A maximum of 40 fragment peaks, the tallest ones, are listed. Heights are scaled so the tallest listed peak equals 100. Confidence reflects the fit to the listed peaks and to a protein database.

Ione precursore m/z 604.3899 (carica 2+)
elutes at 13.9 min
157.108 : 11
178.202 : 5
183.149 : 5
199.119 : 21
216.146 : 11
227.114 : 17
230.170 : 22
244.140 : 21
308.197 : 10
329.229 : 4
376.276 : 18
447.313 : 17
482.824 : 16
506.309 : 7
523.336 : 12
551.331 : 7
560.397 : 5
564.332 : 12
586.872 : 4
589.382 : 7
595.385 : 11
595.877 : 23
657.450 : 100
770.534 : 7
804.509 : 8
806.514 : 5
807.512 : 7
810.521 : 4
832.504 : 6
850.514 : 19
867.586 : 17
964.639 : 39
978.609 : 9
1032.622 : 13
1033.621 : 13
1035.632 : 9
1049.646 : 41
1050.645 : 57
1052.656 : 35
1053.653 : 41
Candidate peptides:
- RSPPIPLAK(tmt) (secure, 99%)
Modifications: a TMT 6/10/11-plex tag on K9
Molecular formula: C53[13C]4H99N14[15N]O13
Theoretical neutral mass: 1206.7651 Da
Precursor mass error: +0.1 ppm
Share of listed intensity explained: 53%
Measured neutral mass: 1206.765 Da
Labelled peaks: y1 at 376.276, y2 at 447.313, y3 at 560.397, y4 at 657.450, y4^2 at 329.229, y5 at 770.534, y6 at 867.586, y7 at 964.639, y7^2 at 482.824, b2 at 244.140, b5 at 551.331, b8 at 832.504, b2-NH3 at 227.114, a2 at 216.146, a5 at 523.336, a8 at 804.509, precursor-H2O^2 at 595.385, precursor-NH3^2 at 595.877, internal PPI at 308.197, cleaved tag at 230.170

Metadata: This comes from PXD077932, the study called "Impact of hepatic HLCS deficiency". Biological source: Mus musculus. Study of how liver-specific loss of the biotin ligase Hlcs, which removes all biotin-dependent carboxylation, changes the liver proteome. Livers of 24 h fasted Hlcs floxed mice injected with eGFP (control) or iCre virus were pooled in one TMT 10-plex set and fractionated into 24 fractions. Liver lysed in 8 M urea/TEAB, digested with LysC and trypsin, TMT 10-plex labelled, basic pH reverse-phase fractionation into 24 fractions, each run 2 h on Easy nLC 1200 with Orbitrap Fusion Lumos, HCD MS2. Experimental condition: run type: fraction series; material: liver; genotype: Hlcs floxed; time: 24 h fasted; tmt mix: eGFP-injected control and iCre-injected Hlcs liver knockout; fraction: 1. Enzymatic digestion was performed using trypsin. Data were collected with HCD fragmentation on Orbitrap Fusion Lumos.